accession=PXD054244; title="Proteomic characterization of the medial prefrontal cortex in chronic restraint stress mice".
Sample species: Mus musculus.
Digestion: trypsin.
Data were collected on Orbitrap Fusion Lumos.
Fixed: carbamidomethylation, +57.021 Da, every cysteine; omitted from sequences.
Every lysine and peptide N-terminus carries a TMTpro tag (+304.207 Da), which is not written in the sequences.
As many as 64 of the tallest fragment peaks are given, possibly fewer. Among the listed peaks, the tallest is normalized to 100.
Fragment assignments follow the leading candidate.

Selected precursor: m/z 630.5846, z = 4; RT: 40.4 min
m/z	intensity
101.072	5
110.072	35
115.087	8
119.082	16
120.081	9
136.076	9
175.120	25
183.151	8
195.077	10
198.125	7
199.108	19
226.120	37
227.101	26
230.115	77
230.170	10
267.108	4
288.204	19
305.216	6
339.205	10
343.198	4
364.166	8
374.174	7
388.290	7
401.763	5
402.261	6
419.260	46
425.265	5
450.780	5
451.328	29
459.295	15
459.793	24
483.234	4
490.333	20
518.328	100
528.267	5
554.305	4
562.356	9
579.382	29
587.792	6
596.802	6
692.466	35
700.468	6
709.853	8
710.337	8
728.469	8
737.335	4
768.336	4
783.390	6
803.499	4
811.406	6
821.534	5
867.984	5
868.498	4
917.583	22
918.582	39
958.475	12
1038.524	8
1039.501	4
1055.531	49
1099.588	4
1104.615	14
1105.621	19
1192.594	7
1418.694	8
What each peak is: 175.12 = y1+ +R; 288.20 = y2+ +L; 425.27 = y3+ +H; 554.31 = y4+ +E; 811.41 = y6+ +QE; 958.48 = y7+ +F; 1055.53 = y8+ +P; 528.27 = y8++; 1192.59 = y9+ +H; 596.80 = y9++; 1418.69 = y11+ +PE; 709.85 = y11++; 783.39 = y12++ +F; 419.26 = b1+ +N; 518.33 = b2+ +V; 728.47 = b4+ +PL; 1038.52 = y8-NH3+; 587.79 = y9-H2O++; 1039.50 = b15-NH3++; 490.33 = a2+; 700.47 = a4+; 364.17 = int PEH; 374.17 = int PEF; 768.34 = int PFQEEH; 101.07 = imm. Q; 110.07 = imm. H; 120.08 = imm. F; 305.22 = tag ion
Interpretation: NVPLPEFPEHPFQEEHLR (firm, 99%)
Modifications: only the fixed ones
Chemical formula: C110[13C]7H172N28[15N]2O32
Monoisotopic mass: 2518.2929 Da
Explained intensity: 44%
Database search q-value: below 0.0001
From protein: Insulin-degrading enzyme (Ide, Q9JHR7)
Protein positions: 282-299
Neutral mass: 2518.309 Da
Residues whose order the peaks leave open: P3-L4, P5-E6, P8-E9, Q13-E14